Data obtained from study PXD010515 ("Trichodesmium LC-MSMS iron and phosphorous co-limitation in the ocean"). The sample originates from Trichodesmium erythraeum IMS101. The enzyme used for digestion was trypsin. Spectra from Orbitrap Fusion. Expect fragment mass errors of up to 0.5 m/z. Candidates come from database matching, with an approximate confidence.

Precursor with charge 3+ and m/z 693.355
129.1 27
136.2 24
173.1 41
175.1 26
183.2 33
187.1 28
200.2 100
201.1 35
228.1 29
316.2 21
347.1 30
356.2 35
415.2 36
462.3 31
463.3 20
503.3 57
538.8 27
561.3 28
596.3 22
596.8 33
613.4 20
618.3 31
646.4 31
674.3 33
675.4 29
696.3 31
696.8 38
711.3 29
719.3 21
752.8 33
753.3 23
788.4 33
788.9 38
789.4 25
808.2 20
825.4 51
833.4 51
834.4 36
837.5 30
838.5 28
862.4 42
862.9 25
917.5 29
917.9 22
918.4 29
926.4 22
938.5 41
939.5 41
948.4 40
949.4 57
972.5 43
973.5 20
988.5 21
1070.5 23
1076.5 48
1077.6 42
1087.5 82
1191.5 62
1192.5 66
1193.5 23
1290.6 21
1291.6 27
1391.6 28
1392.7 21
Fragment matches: 175.1 = y1+ | 200.2 = a2+ | 228.1 = b2+ | 356.2 = b3+ | 503.3 = y4+ or b4+ | 538.8 = y9++ | 596.3 = y10++ | 618.3 = y5+ | 696.8 = y12++ | 719.3 = y6+ | 752.8 = y13++ | 788.9 = y14++ or b14++ | 833.4 = y7+ | 862.4 = y15++ | 926.4 = y16++ | 948.4 = y8+ | 1076.5 = y9+ | 1077.6 = y9+ iso1 | 1191.5 = y10+ | 1290.6 = y11+ | 1391.6 = y12+ | 1392.7 = y12+ iso1
First choice: NLQFAITVDKDNTDLQSR, 99%
Mods: none | Calculated mass: 2077.0440 Da | Backbone bonds with an ion: 12 of 17 | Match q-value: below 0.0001 | From protein: Hydroxyacylglutathione hydrolase (gloB, Q10Y41) | Position in protein: 181-198 | Species: Trichodesmium erythraeum | Measured neutral mass: 2077.043 Da | Residues the ladder does not order: N1-L2, F4-A5, D14-S17